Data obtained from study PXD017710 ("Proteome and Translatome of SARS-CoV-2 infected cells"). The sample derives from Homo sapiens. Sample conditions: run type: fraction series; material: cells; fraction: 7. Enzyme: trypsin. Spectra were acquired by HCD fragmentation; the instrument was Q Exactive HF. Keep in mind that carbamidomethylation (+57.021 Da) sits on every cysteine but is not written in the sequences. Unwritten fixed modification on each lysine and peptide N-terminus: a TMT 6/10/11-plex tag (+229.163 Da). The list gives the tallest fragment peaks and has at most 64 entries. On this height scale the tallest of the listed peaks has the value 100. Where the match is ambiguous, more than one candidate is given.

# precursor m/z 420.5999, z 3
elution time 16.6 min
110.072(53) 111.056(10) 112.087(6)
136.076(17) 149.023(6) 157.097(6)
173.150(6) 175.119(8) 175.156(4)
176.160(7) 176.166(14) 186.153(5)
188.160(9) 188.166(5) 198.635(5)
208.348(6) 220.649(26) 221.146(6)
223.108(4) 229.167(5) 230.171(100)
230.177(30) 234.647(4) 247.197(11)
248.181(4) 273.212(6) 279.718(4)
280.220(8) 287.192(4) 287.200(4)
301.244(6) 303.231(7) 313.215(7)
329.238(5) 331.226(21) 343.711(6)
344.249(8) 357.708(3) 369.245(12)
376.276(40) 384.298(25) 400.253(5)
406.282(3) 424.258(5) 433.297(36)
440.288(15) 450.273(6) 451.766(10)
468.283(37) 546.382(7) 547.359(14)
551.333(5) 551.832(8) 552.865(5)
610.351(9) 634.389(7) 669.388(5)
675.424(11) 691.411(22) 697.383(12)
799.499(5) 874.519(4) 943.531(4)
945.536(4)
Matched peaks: y1 +K at 376.276, y2 +G at 433.297, y3 +L at 546.382, y7 at 874.519, b5(2+) at 357.708, b4-17 at 610.351, b5-17 at 697.383, immonium R-17 at 112.087, tag ion at 230.171
Match: RPSGSLGK
Match probability: 90%
Mass error: +1.2 ppm
Matched intensity: 29%
Bonds covered: 4 of 7
Organism: Homo sapiens
Observed mass: 1258.778 Da
Order not fixed by the main ion series: P2-S5